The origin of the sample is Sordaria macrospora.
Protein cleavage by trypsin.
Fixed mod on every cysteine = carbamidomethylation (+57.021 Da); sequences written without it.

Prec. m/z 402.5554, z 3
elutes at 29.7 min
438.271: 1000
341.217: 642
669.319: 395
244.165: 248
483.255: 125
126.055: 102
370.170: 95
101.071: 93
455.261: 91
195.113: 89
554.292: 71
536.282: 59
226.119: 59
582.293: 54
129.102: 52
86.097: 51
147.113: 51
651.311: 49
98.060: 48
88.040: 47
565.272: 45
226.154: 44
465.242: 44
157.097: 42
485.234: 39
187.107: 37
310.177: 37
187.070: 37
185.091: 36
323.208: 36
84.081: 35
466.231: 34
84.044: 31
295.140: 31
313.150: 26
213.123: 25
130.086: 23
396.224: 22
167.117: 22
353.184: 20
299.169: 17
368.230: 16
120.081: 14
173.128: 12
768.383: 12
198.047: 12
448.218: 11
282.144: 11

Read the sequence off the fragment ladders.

The precursor ion (m/z 402.5554, charge 3+) has a neutral mass of 1204.644 Da.

Reading the y ions from the C-terminus, with water plus a proton (19.018) as the start:
y1 147.113: +128.095 = K
y2 244.165: +97.052 = P
y3 341.217: +97.052 = P
y4 438.271: +97.054 = P
Last y -> MH+ (whole peptide): 767.38 = unidentified residues

From a start of one proton (1.007), the b ions read from the N-terminal end:
b2 185.091: +184.084 = perhaps P + S (order unknown)
b3 313.150: +128.059 = Q
b4 370.170: +57.020 = G
b5 483.255: +113.085 = L/I
b6 554.292: +71.037 = A
b7 669.319: +115.027 = D
b8 768.383: +99.064 = V

So far the sequence reads [184.084 Da]QGLADVPPPK, with masses in place of the unread parts. Leu and Ile weigh the same, so both are written L.

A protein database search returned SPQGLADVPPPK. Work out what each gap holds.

184.084 = SP (calculated 184.085)
Peptide mass: 1204.645 Da (calculated).

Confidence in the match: 98%
Annotation:
imm. Q-NH3: 84.044
imm. K-NH3: 84.081
imm. L/I: 86.097
imm. D: 88.040
imm. Q: 101.071
y1-H2O: 129.102
y1-NH3: 130.086
y1: 147.113
a2: 157.097
internal PP-CO: 167.117
b2: 185.091
internal AD: 187.070
internal PP: 195.113
internal PQ: 226.119
y2-H2O: 226.154
y2: 244.165
b3-H2O: 295.140
internal QGL: 299.169
b3: 313.150
y3-H2O: 323.208
y3: 341.217
b4: 370.170
internal PQGL: 396.224
y4: 438.271
a5: 455.261
b5-H2O: 465.242
b5-NH3: 466.231
b5: 483.255
b6-H2O: 536.282
b6: 554.292
b7-H2O: 651.311
b7: 669.319
b8: 768.383